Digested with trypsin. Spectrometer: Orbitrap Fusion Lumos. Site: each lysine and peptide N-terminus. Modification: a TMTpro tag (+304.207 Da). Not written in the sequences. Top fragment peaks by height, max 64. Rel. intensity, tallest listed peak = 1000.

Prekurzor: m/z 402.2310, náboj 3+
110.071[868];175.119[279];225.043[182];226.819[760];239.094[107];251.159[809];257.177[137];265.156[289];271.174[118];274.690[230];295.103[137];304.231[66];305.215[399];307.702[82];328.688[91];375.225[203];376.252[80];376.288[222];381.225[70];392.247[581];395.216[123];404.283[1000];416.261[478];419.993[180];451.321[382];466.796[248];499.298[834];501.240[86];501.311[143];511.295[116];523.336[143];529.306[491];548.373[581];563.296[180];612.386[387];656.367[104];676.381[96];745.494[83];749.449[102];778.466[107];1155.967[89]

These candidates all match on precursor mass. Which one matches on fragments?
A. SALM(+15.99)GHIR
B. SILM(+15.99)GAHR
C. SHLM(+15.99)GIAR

Option C: SHLM(+15.99)GIAR.

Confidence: very high
Annotation: 110.071 (imm. H); 499.298 (y5-CH4SO); 392.247 (b1); 529.306 (b2); 416.261 (y4); 305.215 (intact tag); 612.386 (y6-CH4SO); 265.156 (b2 2+); 175.119 (y1); 563.296 (y5); 501.311 (a2); 395.216 (b4 2+); 511.295 (b2-H2O); 676.381 (y6)